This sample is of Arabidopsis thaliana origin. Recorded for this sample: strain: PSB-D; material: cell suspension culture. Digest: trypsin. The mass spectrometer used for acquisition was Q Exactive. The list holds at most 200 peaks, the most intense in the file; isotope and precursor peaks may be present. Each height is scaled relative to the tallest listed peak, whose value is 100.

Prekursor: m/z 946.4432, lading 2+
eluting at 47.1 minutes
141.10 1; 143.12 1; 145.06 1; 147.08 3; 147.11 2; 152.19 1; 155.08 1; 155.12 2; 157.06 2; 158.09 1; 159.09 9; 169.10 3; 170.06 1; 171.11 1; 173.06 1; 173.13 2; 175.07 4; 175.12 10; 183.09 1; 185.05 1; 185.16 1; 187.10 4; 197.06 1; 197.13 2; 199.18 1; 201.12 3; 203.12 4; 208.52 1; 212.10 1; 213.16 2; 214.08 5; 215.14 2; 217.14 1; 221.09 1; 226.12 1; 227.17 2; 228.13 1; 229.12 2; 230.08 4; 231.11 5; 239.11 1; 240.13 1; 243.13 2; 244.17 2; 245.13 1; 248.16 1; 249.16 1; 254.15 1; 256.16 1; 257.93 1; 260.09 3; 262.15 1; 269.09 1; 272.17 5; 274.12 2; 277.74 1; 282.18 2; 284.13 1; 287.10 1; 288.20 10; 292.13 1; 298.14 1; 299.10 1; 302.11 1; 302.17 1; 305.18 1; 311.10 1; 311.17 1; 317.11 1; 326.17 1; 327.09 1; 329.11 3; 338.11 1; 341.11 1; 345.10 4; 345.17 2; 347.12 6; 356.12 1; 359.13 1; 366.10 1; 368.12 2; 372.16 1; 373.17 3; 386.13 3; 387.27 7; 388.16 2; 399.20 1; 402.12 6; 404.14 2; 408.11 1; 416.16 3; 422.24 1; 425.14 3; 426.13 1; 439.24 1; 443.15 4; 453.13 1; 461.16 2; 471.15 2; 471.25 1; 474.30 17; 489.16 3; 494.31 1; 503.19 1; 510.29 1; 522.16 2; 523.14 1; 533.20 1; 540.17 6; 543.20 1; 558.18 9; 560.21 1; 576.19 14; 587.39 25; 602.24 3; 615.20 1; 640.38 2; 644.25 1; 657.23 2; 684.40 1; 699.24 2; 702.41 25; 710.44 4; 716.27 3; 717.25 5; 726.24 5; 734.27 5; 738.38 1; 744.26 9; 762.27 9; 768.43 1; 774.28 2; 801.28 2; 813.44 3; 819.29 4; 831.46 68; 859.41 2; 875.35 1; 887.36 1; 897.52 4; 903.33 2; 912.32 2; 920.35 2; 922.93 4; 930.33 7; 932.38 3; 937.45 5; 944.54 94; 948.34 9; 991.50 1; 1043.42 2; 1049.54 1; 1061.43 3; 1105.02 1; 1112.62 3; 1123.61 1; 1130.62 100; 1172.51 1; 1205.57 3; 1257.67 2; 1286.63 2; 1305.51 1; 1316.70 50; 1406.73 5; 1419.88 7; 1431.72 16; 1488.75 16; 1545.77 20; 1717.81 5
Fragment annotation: 175.12 (y1 +R), 288.20 (y2 +L), 387.27 (y3 +V), 474.30 (y4 +S), 587.39 (y5 +L), 702.41 (y6 +D), 831.46 (y7 +E), 944.54 (y8 +I), 1130.62 (y9 +W), 1316.70 (y10 +W), 1431.72 (y11 +D), 1488.75 (y12 +G), 1545.77 (y13 +G), 1717.81 (y15 +GD), 859.41 (y15²⁺), 175.07 (b2 +SS), 347.12 (b4 +GD), 404.14 (b5 +G), 461.16 (b6 +G), 576.19 (b7 +D), 762.27 (b8 +W), 948.34 (b9 +W), 1061.43 (b10 +I), 1305.51 (b12 +ED), 158.09 (y1-NH3), 684.40 (y6-H2O), 813.44 (y7-H2O), 1112.62 (y9-H2O), 157.06 (b2-H2O), 214.08 (b3-H2O), 329.11 (b4-H2O), 386.13 (b5-H2O), 443.15 (b6-H2O), 558.18 (b7-H2O), 744.26 (b8-H2O), 930.33 (b9-H2O), 1043.42 (b10-H2O), 147.08 (a2), 734.27 (a8), 920.35 (a9), 937.45 (precursor-H2O²⁺), 145.06 (int SG), 173.06 (int GD), 173.13 (int LS-CO), 185.16 (int VL-CO), 201.12 (int LS), 213.16 (int VL), 229.12 (int DL), 230.08 (int GDG), 260.09 (int SGD), 287.10 (int GDGG), 345.10 (int DGGD), 345.17 (int WW-CO), 359.13 (int GDW), 373.17 (int WW), 416.16 (int GGDW), 471.25 (int IEDL), 159.09 (immonium W)
Best candidate: SSGDGGDWWIEDLSVLR [0.99]
Calculated mass: 1890.8748 Da
Matched intensity: 76%
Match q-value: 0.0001
Taxon: Arabidopsis thaliana
Neutral mass: 1890.872 Da